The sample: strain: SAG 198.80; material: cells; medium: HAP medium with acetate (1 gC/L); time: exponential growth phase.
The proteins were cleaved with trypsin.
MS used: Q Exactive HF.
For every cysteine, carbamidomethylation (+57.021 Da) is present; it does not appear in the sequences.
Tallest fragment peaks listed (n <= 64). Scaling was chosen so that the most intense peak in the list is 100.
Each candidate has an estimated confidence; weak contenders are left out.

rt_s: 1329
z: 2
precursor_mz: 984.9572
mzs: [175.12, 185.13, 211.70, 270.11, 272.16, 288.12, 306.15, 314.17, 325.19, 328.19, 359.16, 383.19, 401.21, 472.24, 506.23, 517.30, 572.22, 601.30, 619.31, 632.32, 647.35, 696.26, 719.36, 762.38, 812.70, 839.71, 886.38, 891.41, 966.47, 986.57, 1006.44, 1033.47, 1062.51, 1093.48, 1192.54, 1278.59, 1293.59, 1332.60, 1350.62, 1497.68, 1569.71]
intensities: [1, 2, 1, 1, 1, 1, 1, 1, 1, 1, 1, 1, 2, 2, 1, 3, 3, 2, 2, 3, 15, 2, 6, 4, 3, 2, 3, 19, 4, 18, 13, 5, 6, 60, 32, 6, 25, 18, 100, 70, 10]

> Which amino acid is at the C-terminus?
R, arginine.

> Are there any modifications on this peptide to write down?
None.

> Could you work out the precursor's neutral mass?
A neutral mass of 1967.900 Da follows from (m/z − 1.00728) × 2.

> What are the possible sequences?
{"LAESAFGTVSDEDNSTAVR": "firm, 99%"}

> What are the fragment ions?
175.12 (y1) | 185.13 (b2) | 270.11 (int. AES-H2O) | 272.16 (int. TAV) | 288.12 (int. AES) | 306.15 (int. SAF) | 314.17 (b3) | 359.16 (int. AESA) | 383.19 (b4-H2O) | 472.24 (b5) | 601.30 (b6-H2O) | 619.31 (b6) | 647.35 (y6) | 762.38 (y7) | 891.41 (y8) | 1006.44 (y9) | 1093.48 (y10) | 1192.54 (y11) | 1293.59 (y12) | 1332.60 (y13-H2O) | 1350.62 (y13) | 1497.68 (y14)

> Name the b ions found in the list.
b2, b3, b5 and b6.

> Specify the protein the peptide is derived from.
mitochondrial processing peptidase (PPAR00522_LOCUS13793, A0A7S0V6E6, Polytomella parva), residues 256 to 274.